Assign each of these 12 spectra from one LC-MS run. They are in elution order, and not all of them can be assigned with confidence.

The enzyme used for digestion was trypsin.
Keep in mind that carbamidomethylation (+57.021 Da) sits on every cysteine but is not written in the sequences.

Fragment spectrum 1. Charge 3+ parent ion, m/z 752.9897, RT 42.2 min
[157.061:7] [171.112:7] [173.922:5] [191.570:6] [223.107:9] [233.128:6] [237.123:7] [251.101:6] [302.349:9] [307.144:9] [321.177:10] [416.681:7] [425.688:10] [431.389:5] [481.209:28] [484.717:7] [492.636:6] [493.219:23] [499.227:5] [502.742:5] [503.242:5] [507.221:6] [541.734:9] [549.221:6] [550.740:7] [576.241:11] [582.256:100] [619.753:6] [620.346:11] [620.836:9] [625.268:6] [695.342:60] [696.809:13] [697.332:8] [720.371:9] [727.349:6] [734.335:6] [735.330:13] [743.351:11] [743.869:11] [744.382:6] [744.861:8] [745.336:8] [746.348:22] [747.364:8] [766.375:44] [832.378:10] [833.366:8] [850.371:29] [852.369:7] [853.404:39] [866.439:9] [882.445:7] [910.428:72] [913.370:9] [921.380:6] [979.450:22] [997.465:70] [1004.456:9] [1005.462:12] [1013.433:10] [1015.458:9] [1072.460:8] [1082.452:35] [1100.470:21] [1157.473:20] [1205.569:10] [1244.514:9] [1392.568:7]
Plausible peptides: {"PYTHTYSYSCSGSAITCSSK": "almost certain"}
PTMs: only the fixed ones
Precursor mass error: +0.4 ppm
Bonds covered: 12 of 19
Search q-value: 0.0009
Peaks accounted for: 321.177 y(3), 481.209 y(4), 582.256 y(5), 695.342 y(6), 766.375 y(7), 853.404 y(8), 910.428 y(9), 997.465 y(10), 1157.473 y(11), 1244.514 y(12), 499.227 b(4), 850.371 b(7), 425.688 b(7)++, 1013.433 b(8), 507.221 b(8)++, 1100.470 b(9), 550.740 b(9)++, 979.450 y(10)-H2O, 745.336 b(6)-H2O, 832.378 b(7)-H2O, 416.681 b(7)-H2O++, 1082.452 b(9)-H2O, 541.734 b(9)-H2O++, 233.128 a(2), 223.107 internal YS-CO, 251.101 internal YS

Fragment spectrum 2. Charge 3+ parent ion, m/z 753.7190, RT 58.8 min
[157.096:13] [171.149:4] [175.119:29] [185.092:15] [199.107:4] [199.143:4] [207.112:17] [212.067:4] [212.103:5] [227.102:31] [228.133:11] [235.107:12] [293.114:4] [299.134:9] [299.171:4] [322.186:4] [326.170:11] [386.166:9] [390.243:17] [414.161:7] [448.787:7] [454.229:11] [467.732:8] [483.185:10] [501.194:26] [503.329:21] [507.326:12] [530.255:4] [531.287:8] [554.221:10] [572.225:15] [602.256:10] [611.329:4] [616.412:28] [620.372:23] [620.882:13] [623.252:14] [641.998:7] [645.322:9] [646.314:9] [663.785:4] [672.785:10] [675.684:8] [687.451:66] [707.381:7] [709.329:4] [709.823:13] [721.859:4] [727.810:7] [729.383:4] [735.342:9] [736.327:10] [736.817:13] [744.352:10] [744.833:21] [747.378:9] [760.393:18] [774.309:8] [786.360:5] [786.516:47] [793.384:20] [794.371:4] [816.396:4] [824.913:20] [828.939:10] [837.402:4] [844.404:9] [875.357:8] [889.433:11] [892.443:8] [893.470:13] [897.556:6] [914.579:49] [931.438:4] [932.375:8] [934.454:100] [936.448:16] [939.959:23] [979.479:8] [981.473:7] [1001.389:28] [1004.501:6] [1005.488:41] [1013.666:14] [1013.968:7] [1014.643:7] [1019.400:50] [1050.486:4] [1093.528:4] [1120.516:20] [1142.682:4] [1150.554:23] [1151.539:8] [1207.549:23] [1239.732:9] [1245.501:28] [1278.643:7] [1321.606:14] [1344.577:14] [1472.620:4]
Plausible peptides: {"YATHEGDTGSPEVQVALLSKR picked at isotope +1": "almost certain"}
PTMs: none
Bonds covered: 16 of 20
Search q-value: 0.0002
Peaks accounted for: 175.119 y(1), 390.243 y(3), 503.329 y(4), 616.412 y(5), 687.451 y(6), 786.516 y(7), 914.579 y(8), 507.326 y(9)++, 1142.682 y(10), 1239.732 y(11), 620.372 y(11)++, 828.939 y(16)++, 893.470 y(17)++, 235.107 b(2), 602.256 b(5), 774.309 b(7), 875.357 b(8), 932.375 b(9), 1019.400 b(10), 1245.501 b(12), 623.252 b(12)++, 1344.577 b(13), 672.785 b(13)++, 1472.620 b(14), 736.817 b(14)++, 786.360 b(15)++, 897.556 y(8)-NH3, 448.787 y(8)-H2O++, 1001.389 b(10)-H2O, 501.194 b(10)-H2O++, 663.785 b(13)-H2O++, 727.810 b(14)-H2O++, 207.112 a(2), 747.378 precursor-H2O+++, 157.096 internal SP-CO, 185.092 internal SP, 199.107 internal PE-CO, 227.102 internal PE, 228.133 internal VQ, 299.171 internal QVA, 326.170 internal PEV, 454.229 internal PEVQ

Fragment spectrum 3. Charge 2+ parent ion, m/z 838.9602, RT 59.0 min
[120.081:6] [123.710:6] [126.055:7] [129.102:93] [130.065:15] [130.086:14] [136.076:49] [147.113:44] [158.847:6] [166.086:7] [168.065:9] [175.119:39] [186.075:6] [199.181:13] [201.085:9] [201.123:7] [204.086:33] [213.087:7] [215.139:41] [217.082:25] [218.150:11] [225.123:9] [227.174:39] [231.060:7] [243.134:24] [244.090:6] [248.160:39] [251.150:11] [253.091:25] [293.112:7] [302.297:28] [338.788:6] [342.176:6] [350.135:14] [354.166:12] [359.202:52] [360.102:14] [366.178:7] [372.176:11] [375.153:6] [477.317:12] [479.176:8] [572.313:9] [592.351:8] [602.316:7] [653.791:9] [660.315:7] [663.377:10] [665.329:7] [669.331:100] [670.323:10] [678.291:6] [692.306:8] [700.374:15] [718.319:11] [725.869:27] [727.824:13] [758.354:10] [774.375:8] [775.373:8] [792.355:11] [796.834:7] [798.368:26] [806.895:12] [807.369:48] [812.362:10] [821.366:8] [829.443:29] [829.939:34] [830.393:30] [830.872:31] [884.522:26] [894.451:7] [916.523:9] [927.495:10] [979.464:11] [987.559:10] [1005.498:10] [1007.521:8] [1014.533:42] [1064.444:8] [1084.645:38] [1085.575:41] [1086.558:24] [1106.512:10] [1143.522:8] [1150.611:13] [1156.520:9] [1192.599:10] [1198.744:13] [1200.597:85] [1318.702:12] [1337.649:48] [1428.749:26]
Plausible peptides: {"EGYELTVGRPQVVTK picked at isotope +1": "almost certain"}
PTMs: none
Bonds covered: 7 of 14
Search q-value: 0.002
Peaks accounted for: 147.113 y(1), 248.160 y(2), 884.522 y(8), 1084.645 y(10), 350.135 b(3), 479.176 b(4), 1005.498 b(9), 1428.749 b(13), 129.102 y(1)-H2O, 130.086 y(1)-NH3, 829.443 precursor-H2O++, 829.939 precursor-NH3++, 136.076 imm(Y)

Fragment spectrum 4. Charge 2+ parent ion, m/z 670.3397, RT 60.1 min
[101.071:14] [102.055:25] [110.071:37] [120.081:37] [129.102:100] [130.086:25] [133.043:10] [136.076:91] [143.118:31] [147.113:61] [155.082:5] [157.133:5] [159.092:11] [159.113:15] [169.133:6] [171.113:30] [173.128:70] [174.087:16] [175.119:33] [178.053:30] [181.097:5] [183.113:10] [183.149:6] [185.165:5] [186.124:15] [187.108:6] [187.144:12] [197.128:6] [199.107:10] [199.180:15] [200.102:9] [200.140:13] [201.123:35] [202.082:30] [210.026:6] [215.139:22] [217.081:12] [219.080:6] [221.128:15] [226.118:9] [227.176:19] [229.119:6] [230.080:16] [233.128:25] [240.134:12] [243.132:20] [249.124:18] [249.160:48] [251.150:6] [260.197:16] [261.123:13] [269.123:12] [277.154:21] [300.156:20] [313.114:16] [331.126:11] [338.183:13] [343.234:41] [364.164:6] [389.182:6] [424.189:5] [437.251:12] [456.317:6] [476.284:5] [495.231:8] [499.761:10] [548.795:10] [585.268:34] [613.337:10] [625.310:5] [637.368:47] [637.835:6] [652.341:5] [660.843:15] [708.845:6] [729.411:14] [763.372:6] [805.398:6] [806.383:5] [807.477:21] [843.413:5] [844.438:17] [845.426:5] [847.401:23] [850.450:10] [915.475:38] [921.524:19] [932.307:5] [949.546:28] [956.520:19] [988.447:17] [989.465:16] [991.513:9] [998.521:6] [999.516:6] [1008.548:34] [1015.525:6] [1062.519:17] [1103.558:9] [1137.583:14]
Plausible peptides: {"IYM[+15.9949]ADGSELPVK picked at isotope +1": "almost certain"}
PTMs: oxidation on M3
Bonds covered: 7 of 11
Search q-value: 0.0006
Peaks accounted for: 147.113 y(1), 343.234 y(3), 456.317 y(4), 729.411 y(7), 844.438 y(8), 915.475 y(9), 1062.519 y(10), 277.154 b(2), 424.189 b(3), 495.231 b(4), 129.102 y(1)-H2O, 130.086 y(1)-NH3, 249.160 a(2), 637.835 precursor-CH4SO++, 331.126 internal ADGS, 102.055 imm(E), 136.076 imm(Y)

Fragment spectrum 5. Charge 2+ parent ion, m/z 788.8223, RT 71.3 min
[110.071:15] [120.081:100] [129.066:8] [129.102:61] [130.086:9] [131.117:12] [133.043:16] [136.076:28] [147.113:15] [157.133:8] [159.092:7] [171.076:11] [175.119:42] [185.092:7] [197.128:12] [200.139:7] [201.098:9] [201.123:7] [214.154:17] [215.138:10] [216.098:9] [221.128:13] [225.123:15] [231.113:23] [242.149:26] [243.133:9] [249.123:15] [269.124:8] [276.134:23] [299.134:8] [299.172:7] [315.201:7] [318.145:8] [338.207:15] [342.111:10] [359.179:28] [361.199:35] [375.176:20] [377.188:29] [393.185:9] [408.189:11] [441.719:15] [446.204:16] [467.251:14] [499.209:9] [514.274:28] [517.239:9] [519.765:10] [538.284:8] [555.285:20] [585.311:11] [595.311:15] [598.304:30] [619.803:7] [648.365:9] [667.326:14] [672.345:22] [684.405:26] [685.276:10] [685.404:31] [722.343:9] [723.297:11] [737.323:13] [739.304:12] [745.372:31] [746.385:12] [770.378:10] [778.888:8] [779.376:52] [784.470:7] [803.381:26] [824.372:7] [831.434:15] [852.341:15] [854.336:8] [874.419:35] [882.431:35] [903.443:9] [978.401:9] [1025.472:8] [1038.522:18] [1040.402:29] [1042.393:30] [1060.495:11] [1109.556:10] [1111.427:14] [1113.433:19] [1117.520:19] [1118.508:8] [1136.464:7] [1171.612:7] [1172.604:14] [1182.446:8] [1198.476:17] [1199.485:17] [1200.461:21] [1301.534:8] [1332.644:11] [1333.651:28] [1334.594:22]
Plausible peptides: unknown

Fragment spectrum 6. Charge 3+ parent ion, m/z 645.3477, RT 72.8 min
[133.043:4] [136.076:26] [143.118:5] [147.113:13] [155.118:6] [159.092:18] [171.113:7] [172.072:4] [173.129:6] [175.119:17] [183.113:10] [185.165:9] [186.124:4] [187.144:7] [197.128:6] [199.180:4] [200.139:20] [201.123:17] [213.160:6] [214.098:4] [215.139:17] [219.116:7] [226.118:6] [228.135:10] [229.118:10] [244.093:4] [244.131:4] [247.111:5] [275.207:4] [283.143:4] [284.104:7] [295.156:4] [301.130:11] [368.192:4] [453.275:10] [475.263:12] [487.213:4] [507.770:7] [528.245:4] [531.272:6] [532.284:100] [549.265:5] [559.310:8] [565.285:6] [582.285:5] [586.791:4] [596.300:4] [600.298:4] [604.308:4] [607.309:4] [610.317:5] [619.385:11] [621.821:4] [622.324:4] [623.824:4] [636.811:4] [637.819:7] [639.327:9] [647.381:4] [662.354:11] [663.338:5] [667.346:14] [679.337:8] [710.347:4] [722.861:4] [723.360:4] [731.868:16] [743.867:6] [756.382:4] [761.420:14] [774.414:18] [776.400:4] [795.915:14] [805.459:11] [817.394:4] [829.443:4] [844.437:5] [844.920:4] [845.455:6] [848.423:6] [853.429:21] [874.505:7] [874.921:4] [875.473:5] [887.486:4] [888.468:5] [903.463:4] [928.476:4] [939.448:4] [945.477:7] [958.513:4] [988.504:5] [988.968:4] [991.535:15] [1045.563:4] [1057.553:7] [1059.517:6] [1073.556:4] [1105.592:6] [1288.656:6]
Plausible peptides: {"AKAYDIVLNGNEIGGGSVR picked at isotope +1": "almost certain"}
PTMs: none
Bonds covered: 12 of 18
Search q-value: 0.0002
Peaks accounted for: 175.119 y(1), 475.263 y(5), 532.284 y(6), 774.414 y(8), 945.477 y(10), 1059.517 y(11), 200.139 b(2), 549.265 b(5), 662.354 b(6), 761.420 b(7), 874.505 b(8), 1045.563 b(10), 1288.656 b(12), 183.113 b(2)-NH3, 172.072 internal GGG, 226.118 internal GSV-H2O, 228.135 internal IGG, 244.131 internal GSV, 136.076 imm(Y)

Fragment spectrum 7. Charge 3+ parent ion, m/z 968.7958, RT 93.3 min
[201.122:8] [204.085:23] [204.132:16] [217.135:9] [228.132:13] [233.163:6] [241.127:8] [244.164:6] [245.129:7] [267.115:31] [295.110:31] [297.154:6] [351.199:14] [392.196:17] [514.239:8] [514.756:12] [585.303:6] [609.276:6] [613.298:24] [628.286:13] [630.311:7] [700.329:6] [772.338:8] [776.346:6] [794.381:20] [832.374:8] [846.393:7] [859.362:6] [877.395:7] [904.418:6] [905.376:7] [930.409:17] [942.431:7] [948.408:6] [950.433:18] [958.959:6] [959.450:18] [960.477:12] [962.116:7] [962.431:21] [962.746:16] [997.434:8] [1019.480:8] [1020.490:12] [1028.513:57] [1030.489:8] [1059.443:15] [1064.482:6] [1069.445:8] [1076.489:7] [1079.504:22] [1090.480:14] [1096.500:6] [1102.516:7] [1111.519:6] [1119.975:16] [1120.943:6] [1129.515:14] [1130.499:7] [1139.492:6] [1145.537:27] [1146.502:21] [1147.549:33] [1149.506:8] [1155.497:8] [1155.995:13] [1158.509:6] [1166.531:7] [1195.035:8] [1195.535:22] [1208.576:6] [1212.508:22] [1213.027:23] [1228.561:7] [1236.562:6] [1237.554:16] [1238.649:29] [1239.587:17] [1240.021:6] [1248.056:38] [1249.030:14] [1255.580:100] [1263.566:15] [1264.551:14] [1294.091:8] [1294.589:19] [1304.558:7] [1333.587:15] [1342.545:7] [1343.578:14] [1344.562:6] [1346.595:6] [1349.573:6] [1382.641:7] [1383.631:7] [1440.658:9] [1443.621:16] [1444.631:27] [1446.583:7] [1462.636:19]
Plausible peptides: {"FGATHVSTFAGAWEGKPVESAYEEFGK picked at isotope +2": "almost certain"}
PTMs: none
Bonds covered: 18 of 26
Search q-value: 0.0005
Peaks accounted for: 204.132 y(2), 351.199 y(3), 609.276 y(5), 772.338 y(6), 930.409 y(8), 1059.443 y(9), 1158.509 y(10), 1255.580 y(11), 628.286 y(11)++, 1440.658 y(13), 942.431 y(17)++, 1145.537 y(21)++, 1195.035 y(22)++, 1263.566 y(23)++, 514.239 b(5), 613.298 b(6), 700.329 b(7), 1019.480 b(10), 1076.489 b(11), 1147.549 b(12), 1333.587 b(13), 1462.636 b(14), 1030.489 b(20)++, 1237.554 y(11)-H2O, 776.346 y(14)-H2O++, 392.196 b(8)-H2O++, 1129.515 b(12)-H2O, 1444.631 b(14)-H2O, 585.303 a(6), 962.116 precursor-H2O+++, 962.431 precursor-NH3+++, 1020.490 b(10) iso1, 1195.535 y(22)++ iso1

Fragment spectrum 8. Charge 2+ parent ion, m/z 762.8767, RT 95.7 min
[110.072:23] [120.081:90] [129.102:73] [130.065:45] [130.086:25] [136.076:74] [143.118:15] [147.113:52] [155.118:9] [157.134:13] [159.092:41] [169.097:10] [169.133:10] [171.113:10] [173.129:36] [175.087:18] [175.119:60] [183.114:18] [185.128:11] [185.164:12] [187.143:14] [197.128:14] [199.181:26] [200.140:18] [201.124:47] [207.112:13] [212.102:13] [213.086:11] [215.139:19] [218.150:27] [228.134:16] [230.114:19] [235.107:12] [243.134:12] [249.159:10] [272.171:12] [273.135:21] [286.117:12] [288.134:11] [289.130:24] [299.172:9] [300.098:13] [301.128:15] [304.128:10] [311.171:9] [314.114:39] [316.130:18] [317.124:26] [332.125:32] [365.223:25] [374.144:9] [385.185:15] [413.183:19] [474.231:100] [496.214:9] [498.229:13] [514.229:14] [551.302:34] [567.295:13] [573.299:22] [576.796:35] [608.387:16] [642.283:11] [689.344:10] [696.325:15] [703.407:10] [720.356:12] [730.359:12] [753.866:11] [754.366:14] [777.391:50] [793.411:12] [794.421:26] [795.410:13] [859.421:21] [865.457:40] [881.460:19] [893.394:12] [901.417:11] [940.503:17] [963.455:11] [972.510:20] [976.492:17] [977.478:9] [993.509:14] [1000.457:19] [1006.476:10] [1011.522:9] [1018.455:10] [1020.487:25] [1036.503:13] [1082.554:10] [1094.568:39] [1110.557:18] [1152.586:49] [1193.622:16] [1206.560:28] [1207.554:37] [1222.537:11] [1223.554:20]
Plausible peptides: {"EW[+15.9949]VTQASGVWFAK": "more likely than not"}
Peaks accounted for: 147.113 y(1), 218.150 y(2), 365.223 y(3), 551.302 y(4), 794.421 y(7), 865.457 y(8), 993.509 y(9), 1094.568 y(10), 1193.622 y(11), 332.125 b(2), 129.102 y(1)-H2O, 130.086 y(1)-NH3, 200.140 y(2)-H2O, 201.124 y(2)-NH3, 777.391 y(7)-NH3, 976.492 y(9)-NH3, 689.344 y(12)-H2O++, 314.114 b(2)-H2O, 413.183 b(3)-H2O, 514.229 b(4)-H2O, 642.283 b(5)-H2O, 304.128 a(2), 753.866 precursor-H2O++, 754.366 precursor-NH3++, 120.081 imm(F), 159.092 imm(W)

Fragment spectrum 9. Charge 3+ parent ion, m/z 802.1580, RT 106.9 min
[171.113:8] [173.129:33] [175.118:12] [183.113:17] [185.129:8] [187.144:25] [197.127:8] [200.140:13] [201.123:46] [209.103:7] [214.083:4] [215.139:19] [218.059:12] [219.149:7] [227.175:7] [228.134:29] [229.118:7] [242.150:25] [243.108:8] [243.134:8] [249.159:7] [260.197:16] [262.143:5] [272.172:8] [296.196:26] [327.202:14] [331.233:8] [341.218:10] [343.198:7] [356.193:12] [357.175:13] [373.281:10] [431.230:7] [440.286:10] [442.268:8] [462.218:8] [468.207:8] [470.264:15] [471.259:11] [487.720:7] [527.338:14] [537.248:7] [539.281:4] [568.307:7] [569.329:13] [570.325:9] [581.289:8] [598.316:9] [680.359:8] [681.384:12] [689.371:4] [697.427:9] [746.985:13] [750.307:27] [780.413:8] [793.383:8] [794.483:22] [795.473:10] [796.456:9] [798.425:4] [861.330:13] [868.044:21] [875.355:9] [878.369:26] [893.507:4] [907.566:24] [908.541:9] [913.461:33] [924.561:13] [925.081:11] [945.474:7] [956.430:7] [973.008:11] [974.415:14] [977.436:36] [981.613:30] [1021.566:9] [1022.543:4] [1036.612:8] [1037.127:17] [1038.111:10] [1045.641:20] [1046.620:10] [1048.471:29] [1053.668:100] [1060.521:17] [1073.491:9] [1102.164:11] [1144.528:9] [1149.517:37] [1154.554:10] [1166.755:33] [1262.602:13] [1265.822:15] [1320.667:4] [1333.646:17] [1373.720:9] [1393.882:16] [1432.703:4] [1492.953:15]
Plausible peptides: {"VTIQNLEIVQVIPEKNVILIK picked at isotope +1": "almost certain"}
PTMs: none
Bonds covered: 12 of 20
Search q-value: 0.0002
Peaks accounted for: 260.197 y(2), 373.281 y(3), 187.144 y(3)++, 1053.668 y(9), 527.338 y(9)++, 1166.755 y(10), 1265.822 y(11), 1393.882 y(12), 1492.953 y(13), 746.985 y(13)++, 868.044 y(15)++, 981.613 y(17)++, 1045.641 y(18)++, 697.427 y(18)+++, 1102.164 y(19)++, 201.123 b(2), 442.268 b(4), 798.425 b(7), 1037.127 y(18)-NH3++, 183.113 b(2)-H2O, 296.196 b(3)-H2O, 539.281 b(5)-NH3, 893.507 b(8)-H2O, 173.129 a(2), 327.202 internal VQV, 341.218 internal IVQ, 343.198 internal TIQ, 356.193 internal IQN, 357.175 internal NLE, 440.286 internal IVQV, 470.264 internal NLEI, 471.259 internal EKNV, 568.307 internal PEKNV

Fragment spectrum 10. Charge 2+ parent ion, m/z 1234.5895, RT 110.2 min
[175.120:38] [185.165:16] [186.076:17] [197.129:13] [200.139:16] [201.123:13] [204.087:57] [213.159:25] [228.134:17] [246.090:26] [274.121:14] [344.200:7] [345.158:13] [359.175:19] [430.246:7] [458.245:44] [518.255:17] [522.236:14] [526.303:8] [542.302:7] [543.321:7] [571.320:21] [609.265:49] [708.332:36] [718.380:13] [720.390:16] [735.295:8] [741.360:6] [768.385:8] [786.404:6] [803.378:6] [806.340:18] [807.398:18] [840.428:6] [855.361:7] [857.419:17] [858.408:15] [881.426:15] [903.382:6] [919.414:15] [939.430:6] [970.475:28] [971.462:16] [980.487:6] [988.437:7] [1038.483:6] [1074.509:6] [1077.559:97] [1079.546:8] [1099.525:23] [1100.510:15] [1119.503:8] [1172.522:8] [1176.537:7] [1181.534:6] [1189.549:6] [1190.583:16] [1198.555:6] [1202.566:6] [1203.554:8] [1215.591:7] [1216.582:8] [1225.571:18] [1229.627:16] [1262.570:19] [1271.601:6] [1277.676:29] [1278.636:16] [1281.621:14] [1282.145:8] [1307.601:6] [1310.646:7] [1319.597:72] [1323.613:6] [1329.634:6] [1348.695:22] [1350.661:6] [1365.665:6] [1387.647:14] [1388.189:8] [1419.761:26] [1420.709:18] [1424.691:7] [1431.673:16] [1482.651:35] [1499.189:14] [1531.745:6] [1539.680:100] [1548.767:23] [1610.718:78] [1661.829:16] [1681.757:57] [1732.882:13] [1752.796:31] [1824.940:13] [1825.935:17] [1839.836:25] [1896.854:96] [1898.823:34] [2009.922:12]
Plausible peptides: {"IVMNIGSAAAGYGYEYVVSTMDR picked at isotope +1": "almost certain"}
PTMs: none
Bonds covered: 19 of 22
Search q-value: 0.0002
Peaks accounted for: 175.120 y(1), 522.236 y(4), 609.265 y(5), 708.332 y(6), 807.398 y(7), 970.475 y(8), 1099.525 y(9), 1262.570 y(10), 1319.597 y(11), 1482.651 y(12), 1539.680 y(13), 1610.718 y(14), 1681.757 y(15), 1752.796 y(16), 1839.836 y(17), 1896.854 y(18), 2009.922 y(19), 213.159 b(2), 344.200 b(3), 458.245 b(4), 571.320 b(5), 786.404 b(8), 1119.503 y(21)-NH3++, 840.428 b(9)-NH3, 1350.661 b(14)-H2O, 185.165 a(2), 430.246 a(4), 1225.571 precursor-NH3++, 200.139 internal NI-CO, 228.134 internal NI, 246.090 internal MN, 345.158 internal VMN, 359.175 internal MNI

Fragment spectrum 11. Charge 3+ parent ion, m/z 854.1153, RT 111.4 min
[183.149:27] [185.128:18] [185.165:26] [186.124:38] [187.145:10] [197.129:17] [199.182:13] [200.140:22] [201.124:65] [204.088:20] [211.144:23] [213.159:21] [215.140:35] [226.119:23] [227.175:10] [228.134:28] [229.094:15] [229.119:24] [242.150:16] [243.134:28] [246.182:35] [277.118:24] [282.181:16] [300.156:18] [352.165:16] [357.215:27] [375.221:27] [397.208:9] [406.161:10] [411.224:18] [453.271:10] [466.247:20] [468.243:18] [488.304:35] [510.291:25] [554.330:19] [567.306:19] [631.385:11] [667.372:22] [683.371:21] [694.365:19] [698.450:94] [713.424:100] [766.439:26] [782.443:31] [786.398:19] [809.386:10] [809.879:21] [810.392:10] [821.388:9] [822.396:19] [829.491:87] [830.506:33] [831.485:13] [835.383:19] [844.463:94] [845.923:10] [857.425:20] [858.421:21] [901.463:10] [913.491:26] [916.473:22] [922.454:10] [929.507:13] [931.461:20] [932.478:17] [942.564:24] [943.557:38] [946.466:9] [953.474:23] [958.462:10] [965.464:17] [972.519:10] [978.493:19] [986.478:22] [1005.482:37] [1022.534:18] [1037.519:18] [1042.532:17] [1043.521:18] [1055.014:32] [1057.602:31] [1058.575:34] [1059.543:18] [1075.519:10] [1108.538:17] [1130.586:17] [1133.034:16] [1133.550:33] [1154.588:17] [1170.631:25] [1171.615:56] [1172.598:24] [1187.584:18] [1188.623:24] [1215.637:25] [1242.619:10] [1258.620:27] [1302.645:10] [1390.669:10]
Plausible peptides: {"AGKP[+15.9949]AIEVFEEAMNNIMPLLEVK picked at isotope +1": "highly likely"}
PTMs: oxidation on P4
Bonds covered: 12 of 22
Peaks accounted for: 246.182 y(2), 375.221 y(3), 488.304 y(4), 698.450 y(6), 829.491 y(7), 942.564 y(8), 554.330 b(6), 683.371 b(7), 782.443 b(8), 929.507 b(9), 1187.584 b(11), 1258.620 b(12), 809.386 b(15)++, 931.461 b(17)++, 357.215 y(3)-H2O, 857.425 b(16)-NH3++, 922.454 b(17)-H2O++, 406.161 internal FEE, 453.271 internal PLLE

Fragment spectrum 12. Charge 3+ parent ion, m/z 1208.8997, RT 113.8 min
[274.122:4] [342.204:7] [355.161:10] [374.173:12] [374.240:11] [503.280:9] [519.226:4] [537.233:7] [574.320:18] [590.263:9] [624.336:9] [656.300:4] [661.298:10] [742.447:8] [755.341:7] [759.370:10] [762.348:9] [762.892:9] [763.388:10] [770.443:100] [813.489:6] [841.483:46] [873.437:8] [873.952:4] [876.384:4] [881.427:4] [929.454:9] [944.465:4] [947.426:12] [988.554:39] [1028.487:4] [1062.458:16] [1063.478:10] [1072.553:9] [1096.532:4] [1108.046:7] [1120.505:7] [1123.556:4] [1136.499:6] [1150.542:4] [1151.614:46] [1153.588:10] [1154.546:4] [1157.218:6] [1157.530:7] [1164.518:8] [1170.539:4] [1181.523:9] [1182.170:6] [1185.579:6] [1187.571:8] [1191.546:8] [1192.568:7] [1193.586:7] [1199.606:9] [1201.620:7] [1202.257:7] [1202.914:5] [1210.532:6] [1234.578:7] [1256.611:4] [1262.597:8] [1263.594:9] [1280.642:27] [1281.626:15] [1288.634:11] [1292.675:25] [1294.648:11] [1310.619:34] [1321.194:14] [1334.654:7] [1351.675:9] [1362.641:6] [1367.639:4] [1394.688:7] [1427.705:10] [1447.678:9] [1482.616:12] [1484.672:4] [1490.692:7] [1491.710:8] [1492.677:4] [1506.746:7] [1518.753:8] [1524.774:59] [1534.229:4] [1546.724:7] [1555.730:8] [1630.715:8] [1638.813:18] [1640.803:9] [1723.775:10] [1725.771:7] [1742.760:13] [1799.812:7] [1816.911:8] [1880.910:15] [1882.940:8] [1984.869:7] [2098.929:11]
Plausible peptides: {"SGMQQAASDDAFASDFLGGQNPFEYFAPVAENIK picked at isotope +2": "highly likely"}
PTMs: none
Bonds covered: 12 of 33
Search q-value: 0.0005
Peaks accounted for: 374.240 y(3), 503.280 y(4), 574.320 y(5), 770.443 y(7), 841.483 y(8), 988.554 y(9), 1151.614 y(10), 1280.642 y(11), 1427.705 y(12), 1524.774 y(13), 762.892 y(13)++, 1638.813 y(14), 1880.910 y(17), 1742.760 b(17), 1984.869 b(20), 1506.746 y(13)-H2O, 374.173 internal PFE, 537.233 internal PFEY, 624.336 internal PVAENI, 755.341 internal PFEYFA, 763.388 y(13)++ iso1